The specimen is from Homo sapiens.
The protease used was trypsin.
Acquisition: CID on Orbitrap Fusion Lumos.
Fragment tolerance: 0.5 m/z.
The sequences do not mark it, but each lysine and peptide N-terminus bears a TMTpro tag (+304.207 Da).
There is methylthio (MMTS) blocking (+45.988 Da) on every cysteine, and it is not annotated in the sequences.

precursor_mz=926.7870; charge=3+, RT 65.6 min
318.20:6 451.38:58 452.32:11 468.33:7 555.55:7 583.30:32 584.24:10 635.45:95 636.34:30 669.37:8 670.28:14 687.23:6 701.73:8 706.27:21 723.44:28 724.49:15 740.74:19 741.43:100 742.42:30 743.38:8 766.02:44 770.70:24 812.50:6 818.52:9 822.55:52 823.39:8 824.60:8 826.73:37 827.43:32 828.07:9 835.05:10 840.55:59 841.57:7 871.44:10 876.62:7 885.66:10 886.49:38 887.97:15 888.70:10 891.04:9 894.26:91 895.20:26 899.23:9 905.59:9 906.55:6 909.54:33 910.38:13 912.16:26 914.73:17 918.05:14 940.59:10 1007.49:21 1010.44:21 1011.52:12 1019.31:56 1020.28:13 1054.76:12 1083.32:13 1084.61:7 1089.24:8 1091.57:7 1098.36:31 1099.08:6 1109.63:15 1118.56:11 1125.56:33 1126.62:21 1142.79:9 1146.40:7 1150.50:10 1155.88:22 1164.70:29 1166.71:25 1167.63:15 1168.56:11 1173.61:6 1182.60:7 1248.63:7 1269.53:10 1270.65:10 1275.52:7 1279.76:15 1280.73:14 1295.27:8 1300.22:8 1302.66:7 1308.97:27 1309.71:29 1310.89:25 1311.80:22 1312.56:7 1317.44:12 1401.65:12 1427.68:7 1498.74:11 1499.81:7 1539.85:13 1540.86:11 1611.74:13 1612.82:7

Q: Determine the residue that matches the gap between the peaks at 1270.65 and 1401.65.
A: Subtraction gives 131.00, which matches the residue mass of methionine (M) (131.04).

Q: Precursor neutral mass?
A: First m/z − 1.00728, then × 3: 2777.339 Da.

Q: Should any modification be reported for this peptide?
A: Yes. Present: phosphorylation on S13.

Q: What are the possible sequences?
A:
- HQELQAMQMELQS[Phospho]PEYK [99%]

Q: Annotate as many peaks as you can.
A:
894.26: p-98^3
840.55: y4
451.38: y1
822.55: b11^2
766.02: b10^2
886.49: b12^2
1125.56: b7-17
909.54: y5-98
1164.70: b16^2
1126.62: b7-17 13C
1007.49: y5
1279.76: y8-98
1280.73: y8-98 13C
910.38: y5-98 13C
1083.32: b15^2
1401.65: b9
452.32: y1 13C
1118.56: y6-17
1270.65: b8
940.59: b5
1150.50: y7-98
1142.79: b7
701.73: b9^2
841.57: y4 13C
1248.63: y7
812.50: b4